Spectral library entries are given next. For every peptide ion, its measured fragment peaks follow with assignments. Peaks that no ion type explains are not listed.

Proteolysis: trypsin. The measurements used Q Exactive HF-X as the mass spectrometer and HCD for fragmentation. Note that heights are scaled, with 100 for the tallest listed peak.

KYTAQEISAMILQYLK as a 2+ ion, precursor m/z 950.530
101.0727 [18] "imm(Q)"
104.0543 [7] "imm(M)"
129.1040 [100] "y1-H2O"
130.0882 [16] "y1-NH3"
136.0774 [26] "imm(Y)"
147.1146 [34] "y1"
201.1266 [7] "IS internal"
242.1532 [19] "LQ internal"
260.2003 [33] "y2"
275.1416 [9] "b2-NH3"
292.1698 [24] "b2"
393.2188 [19] "b3"
405.2207 [10] "LQY internal"
423.2648 [49] "y3"
430.1994 [9] "TAQE internal"
464.2611 [18] "b4"
534.3019 [8] "y4-NH3"
551.3254 [26] "y4"
562.2830 [16] "b10++"
575.2943 [7] "b5-NH3"
592.3145 [15] "b5"
618.8231 [26] "b11++"
664.4138 [37] "y5"
675.3660 [17] "b12++"
721.3635 [29] "b6"
739.3978 [8] "b13++"
777.4899 [14] "y6"
806.4460 [8] "a7"
820.9347 [11] "b14++"
834.4490 [34] "b7"
908.5350 [19] "y7"
921.4833 [9] "b8"
941.5298 [19] "precursor-H2O++"
942.0203 [37] "precursor-NH3++"
979.5820 [24] "y8"
992.5215 [18] "b9"
1066.6074 [67] "y9"
1123.5547 [28] "b10"
1179.6929 [41] "y10"
1236.6405 [36] "b11"
1308.7478 [35] "y11"
1349.7277 [25] "b12"
1436.8030 [25] "y12"
1477.7898 [16] "b13"
1507.8317 [20] "y13"
1608.8910 [31] "y14"
1771.9414 [9] "y15"
Posterior probability: 99%

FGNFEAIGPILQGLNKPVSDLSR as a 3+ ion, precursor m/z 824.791
120.0825 [36] "imm(F)"
155.0837 [3] "GP internal"
172.0737 [3] "GN internal"
175.1209 [4] "y1"
205.0995 [11] "b2"
234.1266 [8] "NF-CO internal"
262.1219 [6] "NF internal"
268.1692 [7] "IGP internal"
277.1220 [6] "FE internal"
291.1492 [3] "a3"
319.1440 [41] "b3"
348.1600 [7] "FEA internal"
375.2394 [13] "y3"
381.2537 [5] "IGPI internal"
391.1653 [4] "NFE internal"
438.2188 [15] "a4"
448.1886 [4] "GNFE internal"
452.2927 [4] "PILQ internal"
462.2021 [4] "NFEA internal"
466.2139 [8] "b4"
509.3176 [4] "PILQG internal"
567.2596 [3] "a5"
578.2287 [8] "b5-NH3"
593.3444 [3] "y11++"
595.2573 [5] "b5"
648.8586 [3] "y12-NH3++"
649.2642 [9] "b6-NH3"
657.3712 [4] "y12++"
666.2980 [7] "b6"
713.9127 [12] "y13++"
762.3551 [6] "b7-NH3"
773.4247 [34] "y7"
779.3817 [3] "b7"
818.9805 [32] "y15++"
838.9811 [7] "y16-NH3++"
847.4941 [100] "y16++"
901.5228 [7] "y8"
904.0359 [39] "y17++"
939.5566 [41] "y18++"
995.0728 [5] "y19-H2O++"
1004.0776 [28] "y19++"
1015.5623 [10] "y9"
1077.6135 [10] "y20++"
1128.6473 [4] "y10"
1168.6525 [3] "y11-NH3"
1185.6736 [19] "y11"
1296.7067 [4] "y12-NH3"
1313.7363 [11] "y12"
1426.8204 [6] "y13"
Posterior probability: 99%

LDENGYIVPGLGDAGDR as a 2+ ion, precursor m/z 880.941
136.0775 [7] "imm(Y)"
175.1214 [9] "y1"
201.1264 [2] "a2"
229.1212 [6] "b2"
244.0957 [2] "EN internal"
245.0795 [2] "DE internal"
334.1815 [2] "GYI internal"
335.1398 [6] "NGY internal"
347.1686 [2] "y3"
358.1658 [3] "b3"
416.1468 [3] "DENG internal"
418.2124 [13] "y4"
448.2245 [3] "NGYI internal"
464.1831 [2] "ENGY internal"
512.2052 [4] "b5-NH3"
529.2302 [3] "b5"
590.2543 [5] "y6"
664.3014 [3] "a6"
674.2863 [3] "b6-H2O"
675.2722 [8] "b6-NH3"
692.2976 [7] "b6"
760.3662 [7] "y8"
777.3901 [2] "a7"
787.3745 [2] "b7-H2O"
788.3602 [4] "b7-NH3"
805.3809 [3] "b7"
839.4161 [2] "y9-H2O"
840.4021 [2] "y9-NH3"
857.4222 [100] "y9"
887.4282 [2] "b8-NH3"
904.4573 [2] "b8"
956.4926 [31] "y10"
1069.5780 [23] "y11"
1232.6382 [5] "y12"
1289.6620 [5] "y13"
Posterior probability: 99%